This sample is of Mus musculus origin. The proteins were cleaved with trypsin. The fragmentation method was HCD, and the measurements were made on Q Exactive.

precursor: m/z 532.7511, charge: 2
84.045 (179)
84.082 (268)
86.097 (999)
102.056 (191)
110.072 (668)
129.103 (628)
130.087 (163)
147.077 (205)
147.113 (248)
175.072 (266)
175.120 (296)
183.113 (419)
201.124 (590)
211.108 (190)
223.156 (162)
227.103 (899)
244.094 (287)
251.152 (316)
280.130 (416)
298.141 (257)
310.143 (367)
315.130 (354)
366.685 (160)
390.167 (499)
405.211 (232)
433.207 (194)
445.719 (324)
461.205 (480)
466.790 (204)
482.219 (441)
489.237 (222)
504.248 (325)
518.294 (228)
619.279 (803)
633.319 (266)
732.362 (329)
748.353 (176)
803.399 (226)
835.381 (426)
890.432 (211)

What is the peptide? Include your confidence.
SSSALHFC(cam)R - 99%

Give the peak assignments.
Imm-L/I at 86.097, Imm-H at 110.072, a2 at 147.077, b2 at 175.072, y1 at 175.120, int. LH-CO at 223.156, b3-H2O at 244.094, int. LH at 251.152, y4 2+ at 310.143, b4-H2O at 315.130, y5 2+ at 366.685, y7 2+ at 445.719, y3 at 482.219, y8 2+ at 489.237, y4 at 619.279, y5 at 732.362, y6 at 803.399, y7 at 890.432

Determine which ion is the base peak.
m/z 86.097, ion Imm-L/I, the immonium ion of leucine or isoleucine.